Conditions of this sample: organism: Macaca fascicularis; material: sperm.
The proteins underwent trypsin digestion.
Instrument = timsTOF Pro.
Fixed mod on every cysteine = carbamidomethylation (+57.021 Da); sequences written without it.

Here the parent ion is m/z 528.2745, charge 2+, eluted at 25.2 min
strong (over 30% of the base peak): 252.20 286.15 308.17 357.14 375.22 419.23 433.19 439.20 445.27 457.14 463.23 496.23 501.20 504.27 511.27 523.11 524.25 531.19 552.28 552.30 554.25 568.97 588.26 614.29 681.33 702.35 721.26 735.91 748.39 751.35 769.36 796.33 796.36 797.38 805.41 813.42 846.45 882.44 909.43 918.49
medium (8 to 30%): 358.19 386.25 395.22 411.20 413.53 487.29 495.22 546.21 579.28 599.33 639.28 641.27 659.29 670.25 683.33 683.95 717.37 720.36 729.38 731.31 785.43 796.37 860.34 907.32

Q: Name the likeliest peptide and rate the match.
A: HLGMLEDLK, 0.99

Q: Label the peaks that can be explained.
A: 308.17 is b3, 375.22 is y3, 439.20 is b4, 504.27 is y4, 552.30 is b5, 599.33 is y5-H2O, 681.33 is b6, 748.39 is y6, 796.37 is b7, 805.41 is y7, 909.43 is b8, 918.49 is y8

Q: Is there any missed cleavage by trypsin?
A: Missed cleavages: none.

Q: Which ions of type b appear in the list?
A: b3, b4, b5, b6, b7 and b8.